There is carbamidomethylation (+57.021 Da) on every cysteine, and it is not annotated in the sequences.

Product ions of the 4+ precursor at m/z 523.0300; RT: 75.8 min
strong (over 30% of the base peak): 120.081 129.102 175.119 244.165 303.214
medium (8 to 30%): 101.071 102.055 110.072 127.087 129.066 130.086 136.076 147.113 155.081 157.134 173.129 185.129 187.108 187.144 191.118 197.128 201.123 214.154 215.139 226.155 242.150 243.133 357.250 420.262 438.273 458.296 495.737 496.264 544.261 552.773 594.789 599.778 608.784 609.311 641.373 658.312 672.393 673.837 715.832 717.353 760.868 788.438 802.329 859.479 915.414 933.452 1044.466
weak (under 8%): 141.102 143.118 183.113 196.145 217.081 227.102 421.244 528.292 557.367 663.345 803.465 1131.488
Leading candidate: QLLTLSSELSQARDEN(+0.98)KR
Chance of being right: 80%
Alternative assignments: QLLTLSSELSQ(+0.98)ARDENKR (10%)
The site of the modification is ambiguous.
Precursor neutral mass: 2088.091 Da
Explained peaks for the first candidate: 101.071 [a1]; 102.055 [imm. E]; 175.119 [y1]; 214.154 [a2]; 242.150 [b2]; 303.214 [y2]; 438.273 [b4-H2O]; 544.261 [y9-NH3++]; 552.773 [y9++]; 609.311 [y10++]; 673.837 [y11++]; 717.353 [y12++]; 760.868 [y13++]

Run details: The sample comes from Homo sapiens. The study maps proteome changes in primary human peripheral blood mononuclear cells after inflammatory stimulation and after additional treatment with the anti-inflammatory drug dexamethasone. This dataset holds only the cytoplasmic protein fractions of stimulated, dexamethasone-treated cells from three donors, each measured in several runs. Digestion enzyme: trypsin. How were the ions fragmented? By HCD.